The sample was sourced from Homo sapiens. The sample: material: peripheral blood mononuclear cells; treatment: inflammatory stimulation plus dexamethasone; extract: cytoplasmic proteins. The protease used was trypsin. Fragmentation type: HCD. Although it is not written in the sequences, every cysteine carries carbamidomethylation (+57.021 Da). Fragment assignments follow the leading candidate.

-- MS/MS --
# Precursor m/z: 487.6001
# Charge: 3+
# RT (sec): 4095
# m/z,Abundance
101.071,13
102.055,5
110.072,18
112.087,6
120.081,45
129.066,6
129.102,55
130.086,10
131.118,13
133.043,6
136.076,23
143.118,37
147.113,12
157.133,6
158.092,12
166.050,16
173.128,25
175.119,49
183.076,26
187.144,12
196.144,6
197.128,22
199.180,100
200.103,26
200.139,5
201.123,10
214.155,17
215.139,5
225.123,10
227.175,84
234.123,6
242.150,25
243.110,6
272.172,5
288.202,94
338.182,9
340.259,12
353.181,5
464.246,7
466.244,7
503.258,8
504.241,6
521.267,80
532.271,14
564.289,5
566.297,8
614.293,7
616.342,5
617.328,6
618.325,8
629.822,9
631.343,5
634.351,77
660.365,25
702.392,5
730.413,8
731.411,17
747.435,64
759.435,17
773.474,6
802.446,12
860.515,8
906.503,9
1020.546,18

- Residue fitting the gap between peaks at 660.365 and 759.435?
  Delta = 99.070; match: valine (V) (residue mass 99.068).

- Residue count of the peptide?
  Peptide length = 12 residues.

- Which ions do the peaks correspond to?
  175.119 = y1 +R | 288.202 = y2 +L | 532.271 = y4 +ED | 660.365 = y5 +K | 759.435 = y6 +V | 906.503 = y7 +F | 1020.546 = y8 +N | 631.343 = y10^2+ +LQ | 200.103 = b2 +AQ | 158.092 = y1-NH3 | 566.297 = y9-NH3^2+ | 183.076 = b2-NH3 | 521.267 = b9-NH3^2+ | 503.258 = int. LQNF | 101.071 = imm Q | 102.055 = imm E | 112.087 = imm R-NH3 | 120.081 = imm F

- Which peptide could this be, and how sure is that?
  AQLQNFVKEDLR
Estimated confidence: 99%

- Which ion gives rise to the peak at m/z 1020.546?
  That peak, m/z 1020.546, is y8: the last 8 residues (NFVKEDLR), charge 1+.